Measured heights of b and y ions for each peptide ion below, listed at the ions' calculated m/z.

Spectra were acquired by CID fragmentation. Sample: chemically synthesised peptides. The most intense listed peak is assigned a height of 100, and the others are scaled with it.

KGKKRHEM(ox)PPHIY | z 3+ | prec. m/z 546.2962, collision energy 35
182.081	3	y1
295.165	13	y2
368.240	1	b6(2+)
432.224	2	y3
442.314	18	b4
506.279	6	b8(2+)
520.237	7	y8(2+)
529.277	5	y4
554.806	2	b9(2+)
598.415	3	b5
603.332	4	b10(2+)
626.330	6	y5
662.335	8	y10(2+)
671.862	100	b11(2+)
726.382	3	y11(2+)
728.404	12	b12(2+)
754.893	58	y12(2+)
773.365	2	y6

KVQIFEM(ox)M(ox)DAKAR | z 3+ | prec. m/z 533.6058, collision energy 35
223.148	9	y4(2+)
228.171	9	b2
246.156	9	y2
374.251	9	y3
427.697	17	y7(2+)
445.288	13	y4
469.313	9	b4
492.218	9	y8(2+)
560.315	13	y5
565.752	30	y9(2+)
613.283	4	b10(2+)
616.382	4	b5
622.294	22	y10(2+)
677.331	39	b11(2+)
686.323	43	y11(2+)
707.350	9	y6
735.858	100	y12(2+)
745.424	13	b6

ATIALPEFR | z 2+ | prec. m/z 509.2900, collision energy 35
173.092	2	b2
286.176	4	b3
322.187	2	y2
357.213	17	b4
423.248	22	y7(2+)
451.230	1	y3
470.297	42	b5
473.771	2	y8(2+)
548.283	100	y4
661.367	31	y5
732.404	30	y6
845.488	10	y7

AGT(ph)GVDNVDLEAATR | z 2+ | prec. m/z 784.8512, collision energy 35
276.167	9	y2
310.080	5	b3
347.204	7	y3
367.101	2	b4
418.241	24	y4
437.735	8	y8(2+)
466.170	9	b5
494.757	2	y9(2+)
547.283	23	y5
552.270	3	y10(2+)
581.197	15	b6
630.315	6	y12(2+)
660.367	21	y6
695.240	7	b7
720.822	16	y13(2+)
749.333	11	y14(2+)
775.394	100	y7
794.308	4	b8
874.463	21	y8
909.335	10	b9
988.506	23	y9
1022.419	3	b10
1103.533	58	y10
1151.462	5	b11
1202.601	3	y11
1222.499	3	b12
1259.623	13	y12
1293.536	4	b13
1394.583	2	b14

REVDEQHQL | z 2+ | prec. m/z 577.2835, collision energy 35
260.160	4	y2
385.219	1	b3
397.219	5	y3
447.707	17	b7(2+)
500.246	24	b4
511.736	100	b8(2+)
525.278	3	y4
629.289	14	b5
654.321	9	y5
757.348	14	b6
894.406	27	b7

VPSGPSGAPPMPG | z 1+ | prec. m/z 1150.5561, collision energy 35
498.238	100	y5
569.275	2	y6
582.288	2	b7
653.325	33	b8
750.378	4	b9
810.381	7	y9
847.431	1	b10
867.403	12	y10
954.435	8	y11
978.471	82	b11
1051.488	7	y12
1075.524	6	b12

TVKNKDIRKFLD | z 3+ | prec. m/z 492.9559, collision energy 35
396.242	100	y6(2+)
478.288	3	b8(2+)
574.825	3	y9(2+)
638.872	15	y10(2+)
672.411	1	b11(2+)
686.383	21	b6
688.406	1	y11(2+)

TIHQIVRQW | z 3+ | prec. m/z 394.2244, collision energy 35
205.097	23	y1
215.139	14	b2
240.632	4	b4(2+)
294.666	7	y4(2+)
297.174	18	b5(2+)
333.156	49	y2
346.708	13	b6(2+)
351.208	54	y5(2+)
352.198	13	b3
415.238	7	y6(2+)
424.759	11	b7(2+)
480.257	21	b4
483.767	100	y7(2+)
488.788	65	b8(2+)
489.257	92	y3
540.309	57	y8(2+)
588.325	43	y4
593.341	19	b5
701.409	3	y5
829.468	2	y6

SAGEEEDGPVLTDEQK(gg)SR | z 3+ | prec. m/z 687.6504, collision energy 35
216.098	2	b3
262.151	6	y2
316.677	2	y4(2+)
345.140	7	b4
381.199	3	y5(2+)
438.712	6	y6(2+)
474.183	10	b5
489.236	17	y7(2+)
504.289	8	y3
545.778	19	y8(2+)
595.312	15	y9(2+)
603.226	13	b6
632.347	10	y4
643.839	24	y10(2+)
672.349	26	y11(2+)
718.253	6	b7
729.863	98	y12(2+)
761.390	10	y5
775.274	5	b8
794.384	86	y13(2+)
858.905	61	y14(2+)
872.327	2	b9
876.417	13	y6
900.400	3	b16(2+)
923.427	16	y15(2+)
943.916	3	b17(2+)
951.937	100	y16(2+)
971.395	11	b10
977.465	12	y7
987.456	2	y17(2+)
1084.479	7	b11
1090.549	7	y8
1189.617	1	y9
1300.554	2	b13
1343.691	2	y11

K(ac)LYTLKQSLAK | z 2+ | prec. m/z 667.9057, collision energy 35
218.150	6	y2
284.197	24	b2
331.234	3	y3
418.266	11	y4
444.779	1	y8(2+)
447.260	29	b3
502.792	1	b8(2+)
526.311	36	y9(2+)
546.325	20	y5
548.308	7	b4
559.334	2	b9(2+)
582.853	9	y10(2+)
594.853	2	b10(2+)
661.392	2	b5
674.420	15	y6
787.504	27	y7
789.487	3	b6
888.551	56	y8
917.545	9	b7
1004.578	7	b8
1051.615	100	y9
1117.662	15	b9
1164.699	7	y10
1188.699	20	b10

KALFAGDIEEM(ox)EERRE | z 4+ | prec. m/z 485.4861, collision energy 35
148.060	1	y1
240.121	1	y5(3+)
266.168	4	b5(2+)
294.679	3	b6(2+)
295.156	2	y4(2+)
313.223	3	b3
352.192	6	b7(2+)
375.161	4	y8(3+)
408.734	8	b8(2+)
412.856	25	y9(3+)
433.195	4	y6(2+)
451.198	12	y10(3+)
460.263	11	y3
470.205	23	y11(3+)
473.256	11	b9(2+)
497.717	29	y7(2+)
531.329	12	b5
537.777	2	b10(2+)
542.907	3	y13(3+)
562.238	100	y8(2+)
588.350	5	b6
589.305	3	y4
597.961	6	b15(3+)
604.281	2	y15(3+)
618.780	23	y9(2+)
676.293	13	y10(2+)
703.377	26	b7
704.804	22	y11(2+)
740.323	1	y12(2+)
816.461	3	b8

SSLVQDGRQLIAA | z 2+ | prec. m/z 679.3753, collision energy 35
274.176	1	y3
387.260	2	y4
486.267	4	y9(2+)
515.319	2	y5
535.801	2	y10(2+)
542.791	50	b10(2+)
592.343	2	y11(2+)
599.333	100	b11(2+)
630.309	3	b6
634.852	40	b12(2+)
635.859	31	y12(2+)
671.420	2	y6
728.441	2	y7
843.468	3	y8
971.527	5	y9
1084.575	11	b10
1197.659	4	b11

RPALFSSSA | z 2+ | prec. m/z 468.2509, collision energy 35
177.087	41	y2
254.161	15	b2
264.119	18	y3
293.179	3	b5(2+)
325.198	6	b3
336.695	21	b6(2+)
351.151	21	y4
380.211	9	b7(2+)
423.727	100	b8(2+)
438.282	65	b4
498.219	38	y5
585.351	79	b5
611.304	3	y6
672.383	59	b6
682.341	6	y7
759.415	88	b7
846.447	26	b8